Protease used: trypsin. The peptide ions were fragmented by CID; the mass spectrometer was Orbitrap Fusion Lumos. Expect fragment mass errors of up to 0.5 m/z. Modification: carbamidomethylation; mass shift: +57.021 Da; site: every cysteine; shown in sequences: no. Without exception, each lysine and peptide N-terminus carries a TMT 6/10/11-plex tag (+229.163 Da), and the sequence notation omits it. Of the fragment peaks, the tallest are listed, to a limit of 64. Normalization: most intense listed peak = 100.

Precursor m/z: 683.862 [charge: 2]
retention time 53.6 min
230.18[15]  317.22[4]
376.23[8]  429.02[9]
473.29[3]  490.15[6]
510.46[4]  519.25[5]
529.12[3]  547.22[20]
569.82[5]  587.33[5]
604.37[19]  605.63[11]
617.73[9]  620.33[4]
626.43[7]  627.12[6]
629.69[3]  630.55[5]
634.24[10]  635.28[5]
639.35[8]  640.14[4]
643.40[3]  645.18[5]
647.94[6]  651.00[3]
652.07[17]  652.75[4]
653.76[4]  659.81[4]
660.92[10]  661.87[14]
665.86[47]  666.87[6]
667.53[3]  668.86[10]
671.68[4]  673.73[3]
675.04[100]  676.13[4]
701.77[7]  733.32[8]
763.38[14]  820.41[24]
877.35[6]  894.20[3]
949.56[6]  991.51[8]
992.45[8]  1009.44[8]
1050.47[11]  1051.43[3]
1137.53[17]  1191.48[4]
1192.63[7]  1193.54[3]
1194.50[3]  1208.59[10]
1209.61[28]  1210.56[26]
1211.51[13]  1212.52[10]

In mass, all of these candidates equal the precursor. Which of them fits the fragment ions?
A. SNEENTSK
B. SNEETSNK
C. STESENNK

Candidate C. In terms of matched b and y ions, the counts are 4 for A, 6 for B and 13 for C.

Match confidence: firm
Fragment matches: 317.22 -> b1+; 376.23 -> y1+; 473.29 -> y2-NH3+; 490.15 -> y2+; 519.25 -> a3+; 547.22 -> b3+; 587.33 -> y3-NH3+; 604.37 -> y3+; 634.24 -> b4+; 635.28 -> b4+ isotope; 675.04 -> parent-H2O++; 733.32 -> y4+; 763.38 -> b5+; 820.41 -> y5+; 877.35 -> b6+; 949.56 -> y6+; 991.51 -> b7+; 1050.47 -> y7+; 1051.43 -> y7+ isotope